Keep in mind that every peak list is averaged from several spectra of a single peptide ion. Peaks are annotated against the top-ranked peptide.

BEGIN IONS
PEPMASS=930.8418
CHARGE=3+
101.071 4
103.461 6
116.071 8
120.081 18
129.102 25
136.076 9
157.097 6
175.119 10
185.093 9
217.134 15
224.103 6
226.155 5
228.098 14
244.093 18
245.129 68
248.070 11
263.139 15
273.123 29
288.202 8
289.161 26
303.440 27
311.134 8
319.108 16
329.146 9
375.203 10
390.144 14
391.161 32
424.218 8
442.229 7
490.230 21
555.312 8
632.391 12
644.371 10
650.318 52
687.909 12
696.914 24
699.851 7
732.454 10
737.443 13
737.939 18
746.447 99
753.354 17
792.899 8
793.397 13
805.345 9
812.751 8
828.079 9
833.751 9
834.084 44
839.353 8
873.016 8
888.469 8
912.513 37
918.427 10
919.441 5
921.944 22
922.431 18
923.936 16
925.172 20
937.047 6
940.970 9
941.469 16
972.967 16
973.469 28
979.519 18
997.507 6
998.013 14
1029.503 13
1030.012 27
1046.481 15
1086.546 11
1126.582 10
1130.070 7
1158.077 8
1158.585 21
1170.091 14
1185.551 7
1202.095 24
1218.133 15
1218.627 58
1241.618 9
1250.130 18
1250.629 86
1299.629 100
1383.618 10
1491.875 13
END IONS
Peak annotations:
- 175.119: y1 +R
- 289.161: y2 +N
- 805.345: y7
- 918.427: y8 +L
- 1046.481: y9 +Q
- 1299.629: y12 +PGV
- 650.318: y12++
- 699.851: y13++ +V
- 226.155: b2 +KP
- 632.391: b11++
- 696.914: b12++ +E
- 1491.875: b13 +V
- 746.447: b13++
- 873.016: b16++ +PGV
- 937.047: b17++ +Q
- 1185.551: y11-NH3
- 687.909: b12-H2O++
- 737.443: b13-H2O++
- 737.939: b13-NH3++
- 925.172: precursor-NH3+++
- 101.071: imm(Q)
- 919.441: y8 iso1
Plausible peptides:
* KPVQNLKDVLKEVPGVQLTNEGDNR, probable, 90%
Calculated monoisotopic mass: 2789.5036 Da
Intensity explained: 30%

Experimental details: Species sampled: Escherichia coli. The peptide ions were fragmented by HCD.